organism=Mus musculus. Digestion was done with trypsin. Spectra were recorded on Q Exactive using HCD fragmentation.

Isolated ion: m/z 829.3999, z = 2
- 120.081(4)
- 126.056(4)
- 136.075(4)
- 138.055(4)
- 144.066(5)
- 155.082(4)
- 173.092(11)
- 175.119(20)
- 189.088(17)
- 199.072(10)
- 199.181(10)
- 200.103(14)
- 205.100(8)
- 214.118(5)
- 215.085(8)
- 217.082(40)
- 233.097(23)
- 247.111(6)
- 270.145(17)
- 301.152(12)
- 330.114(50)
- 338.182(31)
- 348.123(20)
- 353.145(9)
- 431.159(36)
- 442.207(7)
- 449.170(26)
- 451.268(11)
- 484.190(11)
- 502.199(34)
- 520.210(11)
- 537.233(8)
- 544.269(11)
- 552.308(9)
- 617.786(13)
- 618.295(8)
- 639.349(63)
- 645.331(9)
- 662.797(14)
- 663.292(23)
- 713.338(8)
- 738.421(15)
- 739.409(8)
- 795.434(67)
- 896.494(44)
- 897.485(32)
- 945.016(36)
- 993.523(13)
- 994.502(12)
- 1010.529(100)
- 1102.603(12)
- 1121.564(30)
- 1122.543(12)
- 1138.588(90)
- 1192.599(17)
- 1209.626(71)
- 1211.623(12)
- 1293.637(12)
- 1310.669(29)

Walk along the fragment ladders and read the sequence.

The uncharged mass of the precursor at m/z 829.3999 (2+) is 1656.785 Da.

y series (read from the C-terminus; start 19.018, water plus a proton):
y1 175.119: +156.101 = R
y2 338.182: +163.063 = Y
y3 451.268: +113.086 = L/I
y4 552.308: +101.040 = T
y5 639.349: +87.041 = S
y6 738.421: +99.072 = V
y7 795.434: +57.013 = G
y8 896.494: +101.060 = T
y9 1010.529: +114.035 = N
y10 1138.588: +128.059 = Q
y11 1209.626: +71.038 = A
y12 1310.669: +101.043 = T
Going from the last y ion to the whole peptide (MH+): 347.12 = residues not identified by this step

b-ion series, N-terminus onward, starting at 1.007 (a proton):
b2 217.082: +216.075 = a gap that could be D + T, or E + S
b3 348.123: +131.041 = M
b4 449.170: +101.047 = T
b5 520.210: +71.040 = A

Putting the steps together: (216.075 Da)MTAQNTGVSTLYR. This is not a full sequence. Mass does not tell L from I, so L stands for either.

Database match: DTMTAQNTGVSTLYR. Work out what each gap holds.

- DT: calculated 216.075, observed 216.075
Total: 1656.778 Da calculated, 1656.785 Da from the precursor.

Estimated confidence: 99%
Fragment matches: {"Y immonium": 136.075, "internal TA-H2O": 155.082, "internal TA": 173.092, "y1": 175.119, "a2": 189.088, "b2-H2O": 199.072, "internal AQ": 200.103, "internal TM-CO": 205.100, "internal TM-H2O": 215.085, "b2": 217.082, "internal TM": 233.097, "internal TAQ": 301.152, "b3-H2O": 330.114, "y2": 338.182, "b3": 348.123, "b4-H2O": 431.159, "b4": 449.170, "y3": 451.268, "b5-H2O": 502.199, "b5": 520.210, "y4": 552.308, "y5": 639.349, "y6": 738.421, "y7": 795.434, "y8": 896.494, "y9": 1010.529, "y10-NH3": 1121.564, "y10": 1138.588, "y11-NH3": 1192.599, "y11": 1209.626, "y12-NH3": 1293.637, "y12": 1310.669}